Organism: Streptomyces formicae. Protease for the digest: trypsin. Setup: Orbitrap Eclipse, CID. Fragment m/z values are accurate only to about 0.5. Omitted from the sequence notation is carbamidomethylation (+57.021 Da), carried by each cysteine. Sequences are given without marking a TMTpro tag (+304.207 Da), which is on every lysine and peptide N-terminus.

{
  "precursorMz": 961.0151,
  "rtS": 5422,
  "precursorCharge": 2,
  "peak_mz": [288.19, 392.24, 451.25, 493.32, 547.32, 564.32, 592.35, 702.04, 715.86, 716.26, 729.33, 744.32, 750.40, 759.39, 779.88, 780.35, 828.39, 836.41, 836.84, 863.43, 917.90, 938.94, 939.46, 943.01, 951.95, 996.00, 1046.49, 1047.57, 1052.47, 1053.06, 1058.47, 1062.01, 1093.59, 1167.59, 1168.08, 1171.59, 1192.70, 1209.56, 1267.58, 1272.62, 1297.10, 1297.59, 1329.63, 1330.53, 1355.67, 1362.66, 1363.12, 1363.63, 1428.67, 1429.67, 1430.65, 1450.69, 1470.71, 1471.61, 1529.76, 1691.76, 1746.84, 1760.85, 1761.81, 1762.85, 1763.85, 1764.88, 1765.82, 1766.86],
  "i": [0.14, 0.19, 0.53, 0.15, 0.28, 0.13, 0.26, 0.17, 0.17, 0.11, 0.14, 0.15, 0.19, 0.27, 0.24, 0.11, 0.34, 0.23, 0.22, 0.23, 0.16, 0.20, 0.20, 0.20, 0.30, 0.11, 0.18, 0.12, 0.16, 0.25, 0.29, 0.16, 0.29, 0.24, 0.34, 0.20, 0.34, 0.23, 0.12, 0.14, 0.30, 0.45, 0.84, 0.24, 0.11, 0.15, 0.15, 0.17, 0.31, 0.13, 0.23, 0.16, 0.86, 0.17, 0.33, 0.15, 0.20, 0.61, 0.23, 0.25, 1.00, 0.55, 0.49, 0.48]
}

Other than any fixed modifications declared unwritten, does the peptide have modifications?
No reportable modification.

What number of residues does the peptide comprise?
14 residues long.

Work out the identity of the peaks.
288.19,y2
392.24,b1
451.25,y3
493.32,b2
564.32,a3
592.35,b3
729.33,y5
750.40,b5
828.39,y6
863.43,b6
939.46,y7-H2O
951.95,precursor-H2O 2+
1058.47,y8
1093.59,b8
1171.59,y9
1192.70,b9
1272.62,y10
1329.63,y11
1330.53,y11 isotope
1355.67,b10
1428.67,y12
1429.67,y12 isotope
1470.71,b11
1471.61,b11 isotope
1529.76,y13
1746.84,b13

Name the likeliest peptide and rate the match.
STVGTITEVYDYLR, confident

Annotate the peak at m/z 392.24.
m/z 392.24 is b1: the first residue (S), charge 1+.

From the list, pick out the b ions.
b1, b2, b3, b5, b6, b8, b9, b10, b11 and b13.